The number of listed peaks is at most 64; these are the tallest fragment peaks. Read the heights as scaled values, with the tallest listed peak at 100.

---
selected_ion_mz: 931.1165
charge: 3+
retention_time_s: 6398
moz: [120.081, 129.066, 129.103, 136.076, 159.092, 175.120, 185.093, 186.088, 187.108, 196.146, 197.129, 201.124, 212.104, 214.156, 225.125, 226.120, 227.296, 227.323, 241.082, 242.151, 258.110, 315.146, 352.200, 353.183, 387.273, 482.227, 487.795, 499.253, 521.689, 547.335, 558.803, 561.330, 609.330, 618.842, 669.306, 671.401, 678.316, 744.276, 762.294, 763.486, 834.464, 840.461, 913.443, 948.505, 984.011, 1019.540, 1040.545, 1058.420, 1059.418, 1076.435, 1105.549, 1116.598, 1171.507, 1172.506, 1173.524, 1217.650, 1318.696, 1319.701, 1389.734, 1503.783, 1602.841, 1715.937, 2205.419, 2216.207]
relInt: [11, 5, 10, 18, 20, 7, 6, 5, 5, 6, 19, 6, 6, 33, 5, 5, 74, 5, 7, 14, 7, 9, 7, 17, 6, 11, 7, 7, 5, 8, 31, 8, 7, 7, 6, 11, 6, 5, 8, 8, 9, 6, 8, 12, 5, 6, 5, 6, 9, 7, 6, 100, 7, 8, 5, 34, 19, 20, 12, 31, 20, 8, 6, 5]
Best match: QIQEC(mmts)NWQIVNATTPANYFHVLR
Conf.: 0.99
Monoisotopic mass: 2790.3370 Da
Precursor mass error: -3.3 ppm
Explained intensity: 68%
Backbone bonds with an ion: 16 of 22
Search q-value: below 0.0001
Residues the ladder does not order: Q1-I2, Q3-E4, C5-N6, W7-Q8, F19-H20, V21-L22
Labelled peaks: 175.120 y1 | 387.273 y3 | 671.401 y5 | 834.464 y6 | 948.505 y7 | 1019.540 y8 | 1116.598 y9 | 558.803 y9^2 | 1217.650 y10 | 609.330 y10^2 | 1318.696 y11 | 1389.734 y12 | 1503.783 y13 | 1602.841 y14 | 1715.937 y15 | 242.151 b2 | 499.253 b4 | 762.294 b6 | 1076.435 b8 | 225.125 b2-NH3 | 352.200 b3-H2O | 353.183 b3-NH3 | 482.227 b4-NH3 | 744.276 b6-H2O | 1058.420 b8-H2O | 1059.418 b8-NH3 | 1171.507 b9-H2O | 214.156 a2 | 186.088 int NA | 258.110 int QE | 315.146 int WQ | 120.081 F immonium | 136.076 Y immonium | 159.092 W immonium | 1172.506 b9-H2O iso1 | 1319.701 y11 iso1

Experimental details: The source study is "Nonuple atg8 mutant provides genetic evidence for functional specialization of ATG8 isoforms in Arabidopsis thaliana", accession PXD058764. The sample was prepared from Arabidopsis thaliana. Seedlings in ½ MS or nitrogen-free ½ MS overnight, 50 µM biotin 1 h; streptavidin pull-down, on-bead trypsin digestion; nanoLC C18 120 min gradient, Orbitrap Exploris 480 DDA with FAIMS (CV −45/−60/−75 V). Sample conditions: strain: Col-0; material: seedlings, 7-day-old; extract: streptavidin pull-down of biotinylated proteins, on-bead trypsin digest. For digestion, trypsin was used. The peptide ions were fragmented by HCD; the mass spectrometer was Orbitrap Exploris 480.